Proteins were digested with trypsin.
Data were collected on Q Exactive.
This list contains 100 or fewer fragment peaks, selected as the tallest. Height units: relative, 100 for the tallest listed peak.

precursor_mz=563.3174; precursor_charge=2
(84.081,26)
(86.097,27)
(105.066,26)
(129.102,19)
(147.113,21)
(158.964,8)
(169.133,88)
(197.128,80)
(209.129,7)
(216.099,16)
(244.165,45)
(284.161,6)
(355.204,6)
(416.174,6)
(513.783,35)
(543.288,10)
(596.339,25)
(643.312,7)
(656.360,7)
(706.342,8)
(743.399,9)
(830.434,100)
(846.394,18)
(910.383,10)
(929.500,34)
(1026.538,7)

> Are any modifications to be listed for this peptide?
None.

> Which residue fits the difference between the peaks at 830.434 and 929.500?
Difference 99.066, in line with valine (V) (residue mass 99.068).

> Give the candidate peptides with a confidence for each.
VPVSSITSHAK
How sure: 99%
Other contenders: none in contention

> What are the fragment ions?
147.113 -> y1; 355.204 -> y3; 543.288 -> y5; 656.360 -> y6; 743.399 -> y7; 830.434 -> y8; 929.500 -> y9; 1026.538 -> y10; 513.783 -> y10^2; 197.128 -> b2; 129.102 -> y1-H2O; 169.133 -> a2; 284.161 -> internal-PVS; 84.081 -> immonium K-NH3; 86.097 -> immonium L/I

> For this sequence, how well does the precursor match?
Referenced to the computed m/z of 563.3168, the error is +1.1 ppm.